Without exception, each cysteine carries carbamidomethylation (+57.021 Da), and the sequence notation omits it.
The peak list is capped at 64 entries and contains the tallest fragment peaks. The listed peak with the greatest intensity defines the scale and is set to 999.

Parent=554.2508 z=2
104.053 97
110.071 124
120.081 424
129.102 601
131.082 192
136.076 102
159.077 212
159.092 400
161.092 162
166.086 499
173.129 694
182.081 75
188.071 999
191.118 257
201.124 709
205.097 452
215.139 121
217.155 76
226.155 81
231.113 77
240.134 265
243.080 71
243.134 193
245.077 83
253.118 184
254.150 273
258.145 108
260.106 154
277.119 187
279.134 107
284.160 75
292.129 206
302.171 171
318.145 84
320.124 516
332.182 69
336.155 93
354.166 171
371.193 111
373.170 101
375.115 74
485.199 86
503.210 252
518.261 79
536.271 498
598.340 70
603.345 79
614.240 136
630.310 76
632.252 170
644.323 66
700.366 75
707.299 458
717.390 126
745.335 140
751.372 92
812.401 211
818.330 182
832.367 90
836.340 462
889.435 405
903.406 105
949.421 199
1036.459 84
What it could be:
1) ASLEKDGSDW, probability 99%
Elemental formula: C47H70N12O19
Precursor mass error: -0.9 ppm
Intensity explained: 27%
Cleavages seen: 7 of 9
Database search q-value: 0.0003
Protein's organism: Caenorhabditis elegans
Neutral mass: 1106.487 Da
Order taken from the database: K5-D6, G7-S8
Marked peaks:
ion	m/z
y_2	320.124
y_7	836.340
y_6	707.299
y_1	205.097
immonium W	159.092
b_3-H2O	254.150
b_2	159.077
y_8	949.421
a_2	131.082
y_7-H2O	818.330
b_9	903.406
internal-EKD	373.170
y_9	1036.459
internal-DGSD	375.115
b_6	644.323

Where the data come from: The sample material stems from Caenorhabditis elegans. Conditions of this sample: strain: syp-4::ha(ie29); gfp::cosa-1(meIs8); genotype: HA-tagged SYP-4, GFP-tagged COSA-1; material: meiotic nuclei from germline; time: young adult (48 hours after L1); medium: peptone-enriched nematode growth medium with E. coli OP50; treatment: bait: anti-HA antibody (SYP-4::HA); extract: anti-HA immunoprecipitation, in-gel digestion. The protease here was chymotrypsin.